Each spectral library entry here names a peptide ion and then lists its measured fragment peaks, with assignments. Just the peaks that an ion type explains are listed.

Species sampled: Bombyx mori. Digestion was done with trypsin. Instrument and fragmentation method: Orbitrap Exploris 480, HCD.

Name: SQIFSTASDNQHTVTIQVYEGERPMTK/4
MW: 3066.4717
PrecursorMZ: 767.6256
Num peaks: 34
215.140 11 int TI
216.099 100 b2
230.114 3 y4-NH3^2+
233.166 13 int IF-CO
235.108 4 int FS
242.150 3 int QI
248.161 3 y2
261.160 6 int IF
329.183 18 b3
474.234 3 y8^2+
476.258 4 b4
555.768 5 y9^2+
605.306 3 y10^2+
632.361 3 y5
660.822 3 y11-NH3^2+
669.338 3 y11^2+
802.069 3 y21^3+
818.421 16 y7
835.746 3 y22^3+
864.759 5 b23^3+
876.461 3 y15^2+
913.778 4 y24^3+
944.984 5 y16^2+
947.464 16 y8
1066.044 3 y18^2+
1092.532 3 y9-H2O
1110.528 28 y9
1167.069 7 y20^2+
1202.588 6 y21^2+
1209.595 14 y10
1253.116 3 y22^2+
1296.637 7 b23^2+
1337.656 10 y11
1551.785 5 y13
Reliability: almost certain, 99%

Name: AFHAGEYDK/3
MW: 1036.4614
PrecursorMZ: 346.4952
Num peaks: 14
110.072 57 immonium H
120.081 100 immonium F
129.103 60 y1-H2O
130.087 37 y1-NH3
136.076 52 immonium Y
147.113 57 y1
191.118 19 a2
258.109 6 int AGE
262.141 21 y2
356.173 14 b3
410.186 27 y7^2+
425.204 11 y3
611.267 9 y5
682.306 28 y6
Reliability: almost certain, 99%

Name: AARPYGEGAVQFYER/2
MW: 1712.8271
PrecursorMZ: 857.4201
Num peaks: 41
157.109 5 y1-H2O
158.093 6 y1-NH3
175.119 70 y1
228.133 5 int VQ
233.129 10 int PY-CO
261.125 5 int PY
271.188 9 a3
282.156 10 b3-NH3
287.135 9 y2-NH3
299.183 64 b3
437.213 5 b9^2+
447.189 5 int PYGE
450.201 9 y3-NH3
467.227 5 y3
486.753 5 b10^2+
597.264 5 y4-NH3
614.293 8 y4
624.321 5 b12^2+
708.334 25 y12^2+
745.367 14 b7
774.389 5 a8
777.870 24 y13-NH3^2+
786.390 7 y13^2+
802.383 5 b8
848.424 16 precursor-H2O^2+
848.916 19 precursor-NH3^2+
873.425 13 b9
944.503 9 a10
969.482 29 y8
972.491 19 b10
1098.522 9 y9
1100.553 23 b11
1155.543 28 y10
1219.631 10 a12
1247.621 17 b12
1318.608 13 y11
1410.685 7 b13
1411.678 8 b13 isotope
1415.662 100 y12
1511.728 14 a14
1539.728 25 b14
Reliability: almost certain, 99%

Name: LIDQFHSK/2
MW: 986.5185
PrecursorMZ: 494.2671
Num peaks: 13
110.072 100 immonium H
120.081 20 immonium F
129.103 33 y1-H2O
130.087 13 y1-NH3
147.113 23 y1
199.181 49 a2
371.205 14 y3
518.275 7 y4
528.220 7 int DQFH
646.337 6 y5
743.352 8 y6-H2O
761.361 38 y6
874.443 11 y7
Reliability: almost certain, 99%